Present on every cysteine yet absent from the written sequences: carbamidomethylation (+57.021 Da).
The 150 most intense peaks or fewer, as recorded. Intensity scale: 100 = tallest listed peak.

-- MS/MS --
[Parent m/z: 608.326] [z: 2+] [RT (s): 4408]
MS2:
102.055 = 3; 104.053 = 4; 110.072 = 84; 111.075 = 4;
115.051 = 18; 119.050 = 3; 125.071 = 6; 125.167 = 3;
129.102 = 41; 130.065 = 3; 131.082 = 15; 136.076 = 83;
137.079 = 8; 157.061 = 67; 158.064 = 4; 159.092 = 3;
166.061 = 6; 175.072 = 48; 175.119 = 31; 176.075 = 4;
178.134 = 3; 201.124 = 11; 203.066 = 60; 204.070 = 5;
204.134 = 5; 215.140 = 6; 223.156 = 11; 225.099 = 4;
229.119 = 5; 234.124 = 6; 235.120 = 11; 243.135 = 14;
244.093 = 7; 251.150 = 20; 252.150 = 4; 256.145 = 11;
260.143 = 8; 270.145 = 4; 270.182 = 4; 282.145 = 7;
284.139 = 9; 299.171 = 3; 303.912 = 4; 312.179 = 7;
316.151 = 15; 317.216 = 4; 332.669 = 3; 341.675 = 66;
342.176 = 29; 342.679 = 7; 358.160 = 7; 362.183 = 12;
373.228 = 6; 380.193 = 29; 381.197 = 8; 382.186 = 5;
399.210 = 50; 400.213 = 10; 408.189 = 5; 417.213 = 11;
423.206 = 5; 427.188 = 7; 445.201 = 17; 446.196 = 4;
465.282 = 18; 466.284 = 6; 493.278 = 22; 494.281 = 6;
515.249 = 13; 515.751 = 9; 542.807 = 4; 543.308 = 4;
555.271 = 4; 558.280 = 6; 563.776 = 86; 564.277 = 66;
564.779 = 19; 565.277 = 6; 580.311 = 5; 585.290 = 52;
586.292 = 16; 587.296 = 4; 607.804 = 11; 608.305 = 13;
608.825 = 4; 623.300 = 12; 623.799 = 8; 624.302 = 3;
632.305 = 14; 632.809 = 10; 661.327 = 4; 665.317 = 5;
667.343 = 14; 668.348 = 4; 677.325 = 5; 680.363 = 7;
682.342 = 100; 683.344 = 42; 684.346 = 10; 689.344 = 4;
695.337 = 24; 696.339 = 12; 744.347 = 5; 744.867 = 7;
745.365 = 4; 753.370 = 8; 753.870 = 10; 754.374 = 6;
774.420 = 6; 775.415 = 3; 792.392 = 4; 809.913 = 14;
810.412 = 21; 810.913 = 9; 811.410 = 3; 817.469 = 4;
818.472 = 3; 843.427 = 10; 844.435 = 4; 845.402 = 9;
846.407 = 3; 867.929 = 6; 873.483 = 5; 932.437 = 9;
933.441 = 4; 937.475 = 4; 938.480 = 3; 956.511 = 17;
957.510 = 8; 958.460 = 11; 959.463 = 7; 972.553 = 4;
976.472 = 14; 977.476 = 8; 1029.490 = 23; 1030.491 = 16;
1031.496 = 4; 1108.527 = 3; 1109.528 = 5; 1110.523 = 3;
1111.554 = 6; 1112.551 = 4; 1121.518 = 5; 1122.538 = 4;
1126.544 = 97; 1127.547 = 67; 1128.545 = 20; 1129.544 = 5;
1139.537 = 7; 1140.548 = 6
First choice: MKLYSEFLGK, 90%
Modifications: none | Theoretical neutral mass: 1214.6369 Da | Bonds covered: 6 of 9
Annotation: imm(E) = 102.055, imm(M) = 104.053, y1-H2O = 129.102, imm(Y) = 136.076, imm(Y) isotope = 137.079, y2 = 204.134, b2 = 260.143, y3 = 317.216, b3 = 373.228, y9++ = 542.807, y9++ isotope = 543.308, y6 = 680.363, y7 = 843.427, y7 isotope = 844.435, y8 = 956.511, y8 isotope = 957.510

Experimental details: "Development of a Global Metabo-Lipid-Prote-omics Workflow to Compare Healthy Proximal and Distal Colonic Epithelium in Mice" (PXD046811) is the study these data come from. organism=Mus musculus. Conditions of this sample: genotype: wild type; health: healthy. Peptides were produced with trypsin as the protease. Fragmentation by HCD; spectra measured on Q Exactive HF-X.